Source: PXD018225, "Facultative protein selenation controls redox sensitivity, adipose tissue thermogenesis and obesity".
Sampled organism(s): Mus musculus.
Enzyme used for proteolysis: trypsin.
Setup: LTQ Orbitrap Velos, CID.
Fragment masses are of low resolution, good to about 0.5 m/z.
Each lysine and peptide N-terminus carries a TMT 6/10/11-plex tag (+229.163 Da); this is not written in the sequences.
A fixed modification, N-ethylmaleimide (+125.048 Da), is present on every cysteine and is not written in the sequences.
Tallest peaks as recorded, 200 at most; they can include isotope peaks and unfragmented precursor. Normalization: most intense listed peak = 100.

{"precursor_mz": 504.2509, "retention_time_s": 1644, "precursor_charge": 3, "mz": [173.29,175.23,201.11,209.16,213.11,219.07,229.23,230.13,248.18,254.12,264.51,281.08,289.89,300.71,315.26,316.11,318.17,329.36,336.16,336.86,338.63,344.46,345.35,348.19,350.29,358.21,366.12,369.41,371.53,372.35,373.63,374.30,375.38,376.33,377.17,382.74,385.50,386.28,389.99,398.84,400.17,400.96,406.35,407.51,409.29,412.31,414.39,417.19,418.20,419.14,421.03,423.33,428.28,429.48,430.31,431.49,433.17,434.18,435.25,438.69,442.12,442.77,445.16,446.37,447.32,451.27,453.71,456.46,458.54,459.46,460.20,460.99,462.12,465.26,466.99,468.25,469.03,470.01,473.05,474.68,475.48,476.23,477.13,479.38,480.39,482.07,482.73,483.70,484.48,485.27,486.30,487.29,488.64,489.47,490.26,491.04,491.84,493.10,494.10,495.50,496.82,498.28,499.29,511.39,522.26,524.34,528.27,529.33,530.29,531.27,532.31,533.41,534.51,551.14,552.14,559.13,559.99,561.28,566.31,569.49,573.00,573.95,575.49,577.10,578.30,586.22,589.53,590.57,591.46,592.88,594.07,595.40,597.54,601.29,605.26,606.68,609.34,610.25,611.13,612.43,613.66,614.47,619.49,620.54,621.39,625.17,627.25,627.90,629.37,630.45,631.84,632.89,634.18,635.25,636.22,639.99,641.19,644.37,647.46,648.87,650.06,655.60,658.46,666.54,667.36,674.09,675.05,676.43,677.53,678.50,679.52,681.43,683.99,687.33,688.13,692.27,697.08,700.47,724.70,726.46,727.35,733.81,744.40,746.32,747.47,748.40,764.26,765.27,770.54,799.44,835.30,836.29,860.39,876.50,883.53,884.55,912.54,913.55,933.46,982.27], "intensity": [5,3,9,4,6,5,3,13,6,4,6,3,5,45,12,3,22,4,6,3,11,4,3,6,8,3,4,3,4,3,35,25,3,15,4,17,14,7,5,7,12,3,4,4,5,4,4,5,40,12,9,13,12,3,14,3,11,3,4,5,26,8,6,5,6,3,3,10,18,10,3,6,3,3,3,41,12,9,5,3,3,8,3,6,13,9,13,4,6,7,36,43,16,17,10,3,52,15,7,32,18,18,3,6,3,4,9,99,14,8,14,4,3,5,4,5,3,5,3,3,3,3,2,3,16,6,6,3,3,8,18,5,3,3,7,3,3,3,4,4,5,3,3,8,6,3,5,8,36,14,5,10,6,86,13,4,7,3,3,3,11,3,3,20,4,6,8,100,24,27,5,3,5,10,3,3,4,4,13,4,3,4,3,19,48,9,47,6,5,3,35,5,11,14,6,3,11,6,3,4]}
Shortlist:
  VTVFAEGCHGH, probability 99%
PTMs: only the fixed ones
Molecular formula: C64[13C]4H100N17[15N]O19S
Mass error: +4.7 ppm
Cleavages seen: 8 of 10
Precursor neutral mass: 1509.731 Da
Termini: one end was not made by the enzyme
Residues the ladder does not order: V1-T2, C8-H9
Assigned peaks: 213.11 is y2, 318.17 is y5++, 374.30 is b5++, 382.74 is y6++, 418.20 is y7++, 430.31 is b2, 431.49 is b2 isotope, 491.84 is y8++, 498.28 is prec-H2O+++, 529.33 is b3, 530.29 is b3 isotope, 578.30 is y4, 635.25 is y5, 636.22 is y5 isotope, 650.06 is b9++, 676.43 is b4, 677.53 is b4 isotope, 678.50 is b10++, 747.47 is b5, 748.40 is b5 isotope, 764.26 is y6, 765.27 is y6 isotope, 835.30 is y7, 836.29 is y7 isotope, 876.50 is b6